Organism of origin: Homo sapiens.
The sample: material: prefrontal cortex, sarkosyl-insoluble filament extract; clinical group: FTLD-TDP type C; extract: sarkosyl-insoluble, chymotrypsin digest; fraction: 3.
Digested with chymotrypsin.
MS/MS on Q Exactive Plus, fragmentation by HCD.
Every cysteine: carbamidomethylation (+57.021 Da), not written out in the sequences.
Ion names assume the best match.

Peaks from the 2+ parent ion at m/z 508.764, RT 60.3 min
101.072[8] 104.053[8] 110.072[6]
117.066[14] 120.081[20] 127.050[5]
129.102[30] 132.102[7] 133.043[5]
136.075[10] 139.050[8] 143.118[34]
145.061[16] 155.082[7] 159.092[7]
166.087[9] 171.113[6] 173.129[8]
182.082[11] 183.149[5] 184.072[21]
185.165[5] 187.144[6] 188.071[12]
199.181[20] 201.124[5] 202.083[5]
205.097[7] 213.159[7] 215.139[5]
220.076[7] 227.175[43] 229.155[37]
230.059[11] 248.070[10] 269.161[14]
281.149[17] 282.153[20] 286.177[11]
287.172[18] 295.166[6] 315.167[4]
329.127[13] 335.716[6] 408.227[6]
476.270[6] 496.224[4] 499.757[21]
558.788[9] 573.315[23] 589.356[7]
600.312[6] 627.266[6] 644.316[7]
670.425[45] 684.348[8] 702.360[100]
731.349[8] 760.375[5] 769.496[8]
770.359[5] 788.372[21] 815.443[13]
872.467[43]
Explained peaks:
- 132.102: y1
- 229.155: y2
- 286.177: y3
- 573.315: y5
- 702.360: y6
- 815.443: y7
- 408.227: y7²⁺
- 872.467: y8
- 145.061: b2
- 202.083: b3
- 315.167: b4
- 600.312: b6
- 731.349: b7
- 788.372: b8
- 684.348: y6-H2O
- 127.050: b2-H2O
- 184.072: b3-H2O
- 770.359: b8-H2O
- 117.066: a2
- 287.172: a4
- 760.375: a8
- 499.757: p-H2O²⁺
- 143.118: int GI-CO
- 155.082: int GP
- 171.113: int GI
- 104.053: immonium M
Call: GSGIERMGPL
Probability: 99%
Runners-up: none
Modified residues: none; Elemental formula: C42H73N13O14S; Matched intensity: 51%; Backbone bonds with an ion: 8 of 9; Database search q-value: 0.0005; Protein: Heterogeneous nuclear ribonucleoprotein M (HNRNPM, P52272); Residues: 451-460; Taxon: Homo sapiens; Neutral mass: 1015.513 Da; Residues whose order the peaks leave open: G1-S2